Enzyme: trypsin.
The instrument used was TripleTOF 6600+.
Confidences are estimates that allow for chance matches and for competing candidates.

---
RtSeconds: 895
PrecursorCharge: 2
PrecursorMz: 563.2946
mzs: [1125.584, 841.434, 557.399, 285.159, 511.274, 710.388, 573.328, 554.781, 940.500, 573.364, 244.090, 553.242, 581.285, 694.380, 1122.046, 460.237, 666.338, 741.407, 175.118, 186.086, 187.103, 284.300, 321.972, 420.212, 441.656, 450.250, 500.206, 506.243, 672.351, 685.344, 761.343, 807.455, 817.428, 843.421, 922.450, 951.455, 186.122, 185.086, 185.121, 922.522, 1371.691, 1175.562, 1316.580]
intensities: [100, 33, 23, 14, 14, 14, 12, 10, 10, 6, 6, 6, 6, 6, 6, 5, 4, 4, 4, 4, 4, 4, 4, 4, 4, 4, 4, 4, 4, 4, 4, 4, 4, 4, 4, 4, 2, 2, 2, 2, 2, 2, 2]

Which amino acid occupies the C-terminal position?
R (arginine).

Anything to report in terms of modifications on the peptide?
No, none.

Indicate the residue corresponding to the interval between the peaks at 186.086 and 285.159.
Between the peaks lies a gap of 99.073, matching valine (V), for which the residue mass is 99.068.

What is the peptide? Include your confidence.
1) NAVMHIDGLR (confidence 99%)

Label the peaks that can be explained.
175.118 -> y1, 573.328 -> y5, 710.388 -> y6, 841.434 -> y7, 940.500 -> y8, 186.086 -> b2, 285.159 -> b3, 553.242 -> b5, 666.338 -> b6, 951.455 -> b9, 554.781 -> parent-NH3^2+, 1125.584 -> parent